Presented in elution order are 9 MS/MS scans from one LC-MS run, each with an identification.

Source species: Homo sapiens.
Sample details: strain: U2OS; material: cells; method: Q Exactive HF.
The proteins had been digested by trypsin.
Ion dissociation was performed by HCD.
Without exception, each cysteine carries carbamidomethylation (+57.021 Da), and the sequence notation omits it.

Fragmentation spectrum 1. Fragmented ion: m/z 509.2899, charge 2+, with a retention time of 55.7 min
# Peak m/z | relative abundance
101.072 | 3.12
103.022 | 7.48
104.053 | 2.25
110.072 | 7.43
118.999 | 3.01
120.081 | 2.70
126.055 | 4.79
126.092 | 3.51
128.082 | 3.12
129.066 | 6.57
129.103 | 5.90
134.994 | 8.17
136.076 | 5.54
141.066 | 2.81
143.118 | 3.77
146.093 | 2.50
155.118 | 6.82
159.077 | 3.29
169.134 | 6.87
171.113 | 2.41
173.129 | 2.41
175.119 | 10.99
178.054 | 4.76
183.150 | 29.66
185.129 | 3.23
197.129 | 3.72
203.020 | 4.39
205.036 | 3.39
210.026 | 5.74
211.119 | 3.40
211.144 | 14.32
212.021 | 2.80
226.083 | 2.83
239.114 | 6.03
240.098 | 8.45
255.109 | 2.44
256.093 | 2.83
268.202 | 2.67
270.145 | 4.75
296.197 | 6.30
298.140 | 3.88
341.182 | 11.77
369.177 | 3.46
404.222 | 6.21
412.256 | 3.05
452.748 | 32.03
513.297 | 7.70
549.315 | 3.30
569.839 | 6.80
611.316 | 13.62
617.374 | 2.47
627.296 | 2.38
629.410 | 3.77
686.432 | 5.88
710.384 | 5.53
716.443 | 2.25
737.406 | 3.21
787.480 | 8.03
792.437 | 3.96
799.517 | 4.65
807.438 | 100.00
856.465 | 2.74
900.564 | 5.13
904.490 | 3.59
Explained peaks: 175.119 y1+ +R | 611.316 y5+ | 710.384 y6+ +V | 807.438 y7+ +P | 404.222 y7++ | 904.490 y8+ +P | 452.748 y8++ | 211.144 b2+ +LP | 183.150 a2+ | 169.134 int PV-CO | 197.129 int PV | 120.081 F immonium
ID: LPPVTSFTR - 99%
Mass error: -0.2 ppm
From protein: Zinc finger protein 281 (ZNF281, Q9Y2X9)

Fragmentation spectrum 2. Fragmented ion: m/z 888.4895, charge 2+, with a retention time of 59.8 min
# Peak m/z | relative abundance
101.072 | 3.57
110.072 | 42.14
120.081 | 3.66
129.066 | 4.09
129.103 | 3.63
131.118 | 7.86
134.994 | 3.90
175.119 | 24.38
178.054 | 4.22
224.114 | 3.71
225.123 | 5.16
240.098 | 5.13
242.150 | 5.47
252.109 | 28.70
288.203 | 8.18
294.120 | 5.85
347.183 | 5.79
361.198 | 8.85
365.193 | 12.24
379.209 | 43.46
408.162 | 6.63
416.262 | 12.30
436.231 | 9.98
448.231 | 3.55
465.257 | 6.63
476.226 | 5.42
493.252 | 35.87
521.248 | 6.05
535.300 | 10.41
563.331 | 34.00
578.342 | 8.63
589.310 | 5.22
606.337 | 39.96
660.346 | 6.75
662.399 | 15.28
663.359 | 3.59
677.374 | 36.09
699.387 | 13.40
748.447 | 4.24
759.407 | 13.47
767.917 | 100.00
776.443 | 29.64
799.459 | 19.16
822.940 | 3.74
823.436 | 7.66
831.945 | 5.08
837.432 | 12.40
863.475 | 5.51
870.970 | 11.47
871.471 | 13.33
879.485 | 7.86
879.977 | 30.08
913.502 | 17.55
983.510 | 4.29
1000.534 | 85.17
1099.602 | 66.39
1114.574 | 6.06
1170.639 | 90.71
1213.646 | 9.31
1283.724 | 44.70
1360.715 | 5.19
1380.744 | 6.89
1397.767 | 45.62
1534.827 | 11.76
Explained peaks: 175.119 y1+ +R | 288.203 y2+ +L | 416.262 y3+ +Q | 563.331 y4+ +F | 662.399 y5+ +V | 799.459 y6+ +H | 913.502 y7+ +N | 1000.534 y8+ +S | 1099.602 y9+ +V | 1170.639 y10+ +A | 1283.724 y11+ +L | 1397.767 y12+ +N | 699.387 y12++ | 1534.827 y13+ +H | 767.917 y13++ | 831.945 y14++ +Q | 242.150 b2+ +LQ | 379.209 b3+ +H | 493.252 b4+ +N | 606.337 b5+ +L | 677.374 b6+ +A | 776.443 b7+ +V | 863.475 b8+ +S | 1114.574 b10+ +NH | 1213.646 b11+ +V | 1360.715 b12+ +F | 983.510 y8-NH3+ | 1380.744 y12-NH3+ | 822.940 y14-H2O++ | 823.436 y14-NH3++ | 225.123 b2-NH3+ | 361.198 b3-H2O+ | 476.226 b4-NH3+ | 589.310 b5-NH3+ | 660.346 b6-NH3+ | 465.257 a4+ | 578.342 a5+ | 748.447 a7+ | 879.485 parent-H2O++ | 879.977 parent-NH3++ | 224.114 int HN-CO | 252.109 int HN | 365.193 int HNL | 436.231 int HNLA | 101.072 Q immonium | 110.072 H immonium | 120.081 F immonium
ID: LQHNLAVSNHVFQLR - 99%
Mass error: +3.0 ppm
From protein: Zinc finger MIZ domain-containing protein 2 (ZMIZ2, Q8NF64)

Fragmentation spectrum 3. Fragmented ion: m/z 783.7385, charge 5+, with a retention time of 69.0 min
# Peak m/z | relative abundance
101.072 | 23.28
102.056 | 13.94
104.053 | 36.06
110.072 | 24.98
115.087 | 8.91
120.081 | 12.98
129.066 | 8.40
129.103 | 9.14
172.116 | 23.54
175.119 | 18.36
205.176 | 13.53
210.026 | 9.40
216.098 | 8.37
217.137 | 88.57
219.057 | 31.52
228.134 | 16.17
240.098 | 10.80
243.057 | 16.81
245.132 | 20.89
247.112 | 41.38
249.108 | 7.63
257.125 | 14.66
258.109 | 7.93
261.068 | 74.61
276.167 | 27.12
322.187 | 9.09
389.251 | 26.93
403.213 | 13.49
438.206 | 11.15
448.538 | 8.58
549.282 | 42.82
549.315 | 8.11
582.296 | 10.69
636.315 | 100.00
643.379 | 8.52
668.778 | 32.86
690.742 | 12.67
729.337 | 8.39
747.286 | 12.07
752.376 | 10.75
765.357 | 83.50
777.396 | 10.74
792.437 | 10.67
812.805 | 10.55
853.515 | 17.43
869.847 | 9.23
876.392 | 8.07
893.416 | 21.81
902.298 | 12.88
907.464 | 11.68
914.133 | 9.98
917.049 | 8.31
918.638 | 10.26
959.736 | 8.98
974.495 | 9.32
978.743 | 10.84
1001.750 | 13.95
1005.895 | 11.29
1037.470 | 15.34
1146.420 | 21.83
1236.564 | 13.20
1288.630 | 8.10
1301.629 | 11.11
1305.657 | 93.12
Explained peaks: 175.119 y1+ +R | 276.167 y2+ +T | 389.251 y3+ +I | 549.282 y4+ +C | 636.315 y5+ +S | 765.357 y6+ +E | 893.416 y7+ +Q | 1037.470 y9+ +GS | 1236.564 y11+ +AQ | 245.132 b2+ +ML | 1146.420 b10+ | 812.805 b14++ | 1005.895 b18++ | 917.049 b25+++ | 959.736 b26+++ +Q | 978.743 b27+++ +G | 876.392 y7-NH3+ | 438.206 y7-H2O++ | 217.137 a2+ | 216.098 int SQ | 240.098 int QE-H2O | 257.125 int AQG | 258.109 int QE | 322.187 int HIA | 101.072 Q immonium | 102.056 E immonium | 104.053 M immonium | 110.072 H immonium
ID: MLDACSHSEDPEHDISGEMNATHIAQGSQESCITR as its M+1 isotope - 85%; other - 15%
From protein: Ubiquitin carboxyl-terminal hydrolase 34 (USP34, Q70CQ2)

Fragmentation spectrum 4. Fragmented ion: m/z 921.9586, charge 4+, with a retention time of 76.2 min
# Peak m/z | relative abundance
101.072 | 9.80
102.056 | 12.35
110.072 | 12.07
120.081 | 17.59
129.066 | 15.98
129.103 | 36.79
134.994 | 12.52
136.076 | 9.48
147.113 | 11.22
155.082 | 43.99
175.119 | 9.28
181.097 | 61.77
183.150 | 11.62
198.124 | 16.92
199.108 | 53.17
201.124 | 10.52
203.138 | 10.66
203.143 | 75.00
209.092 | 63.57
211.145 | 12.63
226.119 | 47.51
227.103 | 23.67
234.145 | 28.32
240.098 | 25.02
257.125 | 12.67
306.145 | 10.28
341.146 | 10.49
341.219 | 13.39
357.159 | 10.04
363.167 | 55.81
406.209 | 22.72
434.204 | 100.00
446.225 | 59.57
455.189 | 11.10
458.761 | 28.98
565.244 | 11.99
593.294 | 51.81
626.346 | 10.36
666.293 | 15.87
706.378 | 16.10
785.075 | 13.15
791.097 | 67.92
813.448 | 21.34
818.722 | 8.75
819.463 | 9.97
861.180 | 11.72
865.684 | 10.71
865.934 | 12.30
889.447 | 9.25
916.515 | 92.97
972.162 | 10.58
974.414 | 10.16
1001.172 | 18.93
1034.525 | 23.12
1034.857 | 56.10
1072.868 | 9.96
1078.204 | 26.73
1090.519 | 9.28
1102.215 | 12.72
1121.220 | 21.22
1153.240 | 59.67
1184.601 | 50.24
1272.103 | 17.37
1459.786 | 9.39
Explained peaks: 147.113 y1+ +K | 234.145 y2+ +S | 446.225 y4+ +PD | 593.294 y5+ +F | 706.378 y6+ +I | 819.463 y7+ +L | 916.515 y8+ +P | 458.761 y8++ | 1459.786 y15+ | 1184.601 y24++ | 1034.525 y31+++ | 1078.204 y32+++ +M | 1153.240 y35+++ +PGA | 889.447 y36++++ +P | 227.103 b2+ +EP | 129.103 y1-H2O+ | 209.092 b2-H2O+ | 306.145 b3-H2O+ | 363.167 b4-H2O+ | 434.204 b5-H2O+ | 565.244 b6-H2O+ | 666.293 b7-H2O+ | 102.056 a1+ | 199.108 a2+ | 129.066 int GA | 155.082 int PG | 183.150 int PL-CO | 201.124 int SL | 211.145 int PL | 226.119 int PGA | 357.159 int PGAM | 101.072 Q immonium | 120.081 F immonium | 1034.857 y31+++ isotope
ID: EPPGAMTSTTSQKPGSNQGRPDGSLGGTAPLIFPDSK as its M+1 isotope - 90%
From protein: Transcription factor 20 (TCF20, Q9UGU0)

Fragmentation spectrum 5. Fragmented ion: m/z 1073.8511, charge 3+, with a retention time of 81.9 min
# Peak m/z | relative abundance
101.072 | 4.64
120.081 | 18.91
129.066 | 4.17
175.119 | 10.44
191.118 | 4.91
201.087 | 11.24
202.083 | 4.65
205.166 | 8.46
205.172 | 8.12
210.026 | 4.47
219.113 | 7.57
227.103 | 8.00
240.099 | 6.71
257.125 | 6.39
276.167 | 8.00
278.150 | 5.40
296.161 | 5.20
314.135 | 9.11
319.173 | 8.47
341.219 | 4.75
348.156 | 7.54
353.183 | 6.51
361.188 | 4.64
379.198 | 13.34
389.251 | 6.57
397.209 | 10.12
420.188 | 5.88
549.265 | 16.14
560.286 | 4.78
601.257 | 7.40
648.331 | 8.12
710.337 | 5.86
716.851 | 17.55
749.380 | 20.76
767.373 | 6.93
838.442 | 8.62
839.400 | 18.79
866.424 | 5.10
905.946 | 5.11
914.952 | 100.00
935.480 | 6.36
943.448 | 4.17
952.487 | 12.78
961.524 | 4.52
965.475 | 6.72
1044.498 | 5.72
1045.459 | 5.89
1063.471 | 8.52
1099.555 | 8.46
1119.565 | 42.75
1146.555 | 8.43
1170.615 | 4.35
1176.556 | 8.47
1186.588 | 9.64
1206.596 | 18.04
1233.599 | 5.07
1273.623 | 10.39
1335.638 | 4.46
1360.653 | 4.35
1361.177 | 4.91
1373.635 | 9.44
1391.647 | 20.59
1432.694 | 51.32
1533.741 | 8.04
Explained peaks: 175.119 y1+ +R | 319.173 y3+ +GS | 549.265 y5+ +TE | 648.331 y6+ +V | 749.380 y7+ +T | 935.480 y9+ +SV | 1119.565 y11+ +PS | 560.286 y11++ | 1206.596 y12+ +S | 1335.638 y13+ +E | 1432.694 y14+ +P | 716.851 y14++ | 1533.741 y15+ +T | 767.373 y15++ | 866.424 y17++ +PT | 914.952 y18++ +P | 965.475 y19++ +T | 201.087 b2+ +AE | 348.156 b3+ +F | 1063.471 b11+ | 1176.556 b12+ +L | 1391.647 b14+ +NT | 905.946 y18-H2O++ | 601.257 b6-H2O+ | 1045.459 b11-H2O+ | 1373.635 b14-H2O+ | 202.083 int SN | 227.103 int PE | 278.150 int TPP-H2O | 296.161 int TPP | 314.135 int PES | 397.209 int TPPT | 120.081 F immonium
ID: AEFPSSGSNSVLNTPPTTPESPSSVTVTEGSR - 99%
Mass error: +3.1 ppm
From protein: AT-rich interactive domain-containing protein 4B (ARID4B, Q4LE39)

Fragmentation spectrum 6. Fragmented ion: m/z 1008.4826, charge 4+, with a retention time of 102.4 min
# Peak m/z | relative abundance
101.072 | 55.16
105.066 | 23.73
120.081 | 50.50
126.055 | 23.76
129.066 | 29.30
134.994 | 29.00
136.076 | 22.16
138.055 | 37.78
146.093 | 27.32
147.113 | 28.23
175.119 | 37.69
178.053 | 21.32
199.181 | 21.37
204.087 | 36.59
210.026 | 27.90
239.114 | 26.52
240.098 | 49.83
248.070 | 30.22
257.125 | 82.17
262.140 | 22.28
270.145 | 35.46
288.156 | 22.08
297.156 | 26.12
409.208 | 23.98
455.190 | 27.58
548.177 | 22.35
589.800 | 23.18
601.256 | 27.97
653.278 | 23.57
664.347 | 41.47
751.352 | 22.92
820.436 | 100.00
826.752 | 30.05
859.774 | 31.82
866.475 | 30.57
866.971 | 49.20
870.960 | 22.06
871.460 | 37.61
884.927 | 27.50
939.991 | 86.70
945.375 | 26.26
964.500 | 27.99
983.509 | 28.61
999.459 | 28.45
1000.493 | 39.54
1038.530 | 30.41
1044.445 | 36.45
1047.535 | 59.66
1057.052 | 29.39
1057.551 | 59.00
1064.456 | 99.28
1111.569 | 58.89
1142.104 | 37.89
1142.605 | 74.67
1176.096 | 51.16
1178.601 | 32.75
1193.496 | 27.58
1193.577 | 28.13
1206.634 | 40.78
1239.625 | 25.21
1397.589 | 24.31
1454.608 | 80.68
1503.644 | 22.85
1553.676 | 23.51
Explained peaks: 147.113 y1+ +K | 262.140 y2+ +D | 409.208 y3+ +F | 653.278 y5+ +DE | 1064.456 y9+ | 1193.496 y10+ +E | 1397.589 y12+ +GF | 1454.608 y13+ +G | 1553.676 y14+ +V | 1178.601 b11+ | 589.800 b11++ | 939.991 b17++ | 983.509 b18++ +S | 1047.535 b19++ +Q | 1111.569 b20++ +Q | 1239.625 b22++ +QQ | 826.752 b22+++ | 859.774 b23+++ +V | 1038.530 b19-H2O++ | 101.072 Q immonium | 120.081 F immonium
ID: ETARPQSSALHPLLTFESQQQQVGGFEGPEQDEFDK - 90%
Mass error: +0.8 ppm
From protein: Homologous recombination OB-fold protein (HROB, Q8N3J3)

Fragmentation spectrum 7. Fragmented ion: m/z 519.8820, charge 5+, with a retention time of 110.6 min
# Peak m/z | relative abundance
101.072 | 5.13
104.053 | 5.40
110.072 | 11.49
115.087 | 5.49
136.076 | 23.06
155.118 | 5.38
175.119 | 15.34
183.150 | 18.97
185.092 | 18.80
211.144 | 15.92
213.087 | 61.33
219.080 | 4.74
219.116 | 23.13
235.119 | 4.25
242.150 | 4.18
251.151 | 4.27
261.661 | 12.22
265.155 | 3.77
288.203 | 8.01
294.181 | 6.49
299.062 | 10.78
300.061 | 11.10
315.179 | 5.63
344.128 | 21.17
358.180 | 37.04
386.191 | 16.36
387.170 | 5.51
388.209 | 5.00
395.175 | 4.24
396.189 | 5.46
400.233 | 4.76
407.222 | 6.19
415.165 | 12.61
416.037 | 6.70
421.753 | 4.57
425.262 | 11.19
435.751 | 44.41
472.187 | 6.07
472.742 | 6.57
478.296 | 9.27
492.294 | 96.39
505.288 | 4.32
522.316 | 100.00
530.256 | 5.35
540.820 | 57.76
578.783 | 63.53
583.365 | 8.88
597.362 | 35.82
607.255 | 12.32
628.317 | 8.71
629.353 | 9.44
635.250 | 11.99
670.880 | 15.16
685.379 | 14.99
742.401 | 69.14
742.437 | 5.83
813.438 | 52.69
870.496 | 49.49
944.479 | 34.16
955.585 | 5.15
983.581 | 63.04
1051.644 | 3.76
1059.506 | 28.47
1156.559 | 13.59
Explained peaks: 175.119 y1+ +R | 288.203 y2+ +I | 425.262 y3+ +H | 522.316 y4+ +P | 261.661 y4++ | 685.379 y5+ +Y | 742.401 y6+ +G | 813.438 y7+ +A | 407.222 y7++ | 944.479 y8+ +M | 472.742 y8++ | 1059.506 y9+ +D | 530.256 y9++ | 1156.559 y10+ +P | 578.783 y10++ | 386.191 y10+++ | 628.317 y11++ +V | 251.151 b2+ +LH | 388.209 b3+ +H | 629.353 b5+ +LQ | 315.179 b5++ | 742.437 b6+ +L | 400.233 b7++ +G | 870.496 b8+ +A | 435.751 b8++ | 983.581 b9+ +L | 492.294 b9++ | 540.820 b10++ +P | 597.362 b11++ +L | 670.880 b12++ +M(+15.99) | 505.288 y4-NH3+ | 955.585 a9+ | 183.150 int LP-CO | 185.092 int PD-CO | 211.144 int LP | 213.087 int PD | 235.119 int PH | 242.150 int LQ | 344.128 int PDM | 358.180 int PLM(+15.99) | 415.165 int PDMA | 472.187 int PDMAG | 635.250 int PDMAGY | 101.072 Q immonium | 104.053 M immonium | 110.072 H immonium | 136.076 Y immonium
ID: LHHLQLGALPLM(+15.99)VPDMAGYPHIR - 99%
Mass error: +4.7 ppm
From protein: E3 ubiquitin-protein ligase Arkadia (RNF111, Q6ZNA4)

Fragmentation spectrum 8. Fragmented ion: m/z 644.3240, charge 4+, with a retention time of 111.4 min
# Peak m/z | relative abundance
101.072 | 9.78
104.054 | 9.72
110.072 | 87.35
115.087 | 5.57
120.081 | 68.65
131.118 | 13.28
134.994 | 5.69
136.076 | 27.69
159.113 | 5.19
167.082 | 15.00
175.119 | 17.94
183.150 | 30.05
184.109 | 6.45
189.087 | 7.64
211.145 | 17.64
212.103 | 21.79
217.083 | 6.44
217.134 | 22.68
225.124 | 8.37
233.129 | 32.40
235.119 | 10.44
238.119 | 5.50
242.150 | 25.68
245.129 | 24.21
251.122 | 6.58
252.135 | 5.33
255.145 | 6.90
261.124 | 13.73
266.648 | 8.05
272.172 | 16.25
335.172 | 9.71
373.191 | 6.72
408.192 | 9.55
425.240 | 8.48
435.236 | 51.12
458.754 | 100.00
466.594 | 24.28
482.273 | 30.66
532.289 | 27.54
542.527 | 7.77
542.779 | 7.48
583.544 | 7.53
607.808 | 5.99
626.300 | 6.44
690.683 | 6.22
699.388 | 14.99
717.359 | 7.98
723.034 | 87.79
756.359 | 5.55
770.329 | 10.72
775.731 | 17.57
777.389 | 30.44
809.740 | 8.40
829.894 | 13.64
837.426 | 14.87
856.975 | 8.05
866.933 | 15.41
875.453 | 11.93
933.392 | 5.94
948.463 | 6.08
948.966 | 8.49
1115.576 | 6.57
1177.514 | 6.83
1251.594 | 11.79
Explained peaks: 175.119 y1+ +R | 435.236 y3+ +PY | 458.754 y7++ | 699.388 y11++ | 466.594 y11+++ | 690.683 y16+++ | 723.034 y17+++ +P | 542.527 y17++++ | 777.389 y18+++ +Y | 809.740 y19+++ +P | 245.129 b2+ +FP | 408.192 b3+ +Y | 1177.514 b9+ | 829.894 b13++ | 217.134 a2+ | 183.150 int PI-CO | 211.145 int PI | 233.129 int PY-CO | 261.124 int PY | 482.273 int DPIR | 770.329 int PSFHWD | 110.072 H immonium | 120.081 F immonium | 136.076 Y immonium | 542.779 y17++++ isotope
ID: FPYPSFHWDPIRDPLRDPYR - 90%
Mass error: +2.5 ppm
From protein: Autism susceptibility gene 2 protein (AUTS2, Q8WXX7)

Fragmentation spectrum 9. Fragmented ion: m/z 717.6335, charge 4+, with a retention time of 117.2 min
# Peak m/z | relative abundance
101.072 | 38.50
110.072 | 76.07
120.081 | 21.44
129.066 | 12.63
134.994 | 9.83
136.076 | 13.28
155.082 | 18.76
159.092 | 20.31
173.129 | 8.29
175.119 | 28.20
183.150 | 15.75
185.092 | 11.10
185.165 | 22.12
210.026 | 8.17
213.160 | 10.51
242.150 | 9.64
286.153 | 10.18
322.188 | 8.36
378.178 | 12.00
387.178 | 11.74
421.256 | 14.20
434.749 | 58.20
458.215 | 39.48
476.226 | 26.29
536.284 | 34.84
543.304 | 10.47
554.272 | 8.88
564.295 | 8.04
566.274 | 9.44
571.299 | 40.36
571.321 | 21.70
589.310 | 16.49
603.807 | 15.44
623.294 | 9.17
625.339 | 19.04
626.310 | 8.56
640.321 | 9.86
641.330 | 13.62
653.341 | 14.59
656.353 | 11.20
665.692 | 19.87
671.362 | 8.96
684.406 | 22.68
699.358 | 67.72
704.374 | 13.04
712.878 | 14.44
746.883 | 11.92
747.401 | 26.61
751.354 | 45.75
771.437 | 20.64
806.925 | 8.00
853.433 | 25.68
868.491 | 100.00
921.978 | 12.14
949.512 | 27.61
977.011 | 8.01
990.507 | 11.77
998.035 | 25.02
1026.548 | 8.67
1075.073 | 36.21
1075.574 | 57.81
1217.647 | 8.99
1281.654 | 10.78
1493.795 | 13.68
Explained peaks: 175.119 y1+ +R | 571.321 y5+ | 684.406 y6+ +L | 771.437 y7+ +S | 868.491 y8+ +P | 434.749 y8++ | 625.339 y11++ +PFH | 1493.795 y13+ +PF | 747.401 y13++ | 949.512 y17++ | 998.035 y18++ +P | 665.692 y18+++ | 1026.548 y19++ +G | 1075.073 y20++ +P | 286.153 y2-H2O+ | 806.925 y14-H2O++ | 155.082 int PG | 185.092 int PS | 242.150 int LQ | 566.274 int PFHPS | 626.310 int PFPFH | 101.072 Q immonium | 110.072 H immonium | 120.081 F immonium | 1075.574 y20++ isotope
ID: (+42.01)-HGGLALQPGPPGLHPFPFHPSLGPLER - 90%
Mass error: +0.6 ppm
From protein: Atrophin-1 (ATN1, P54259)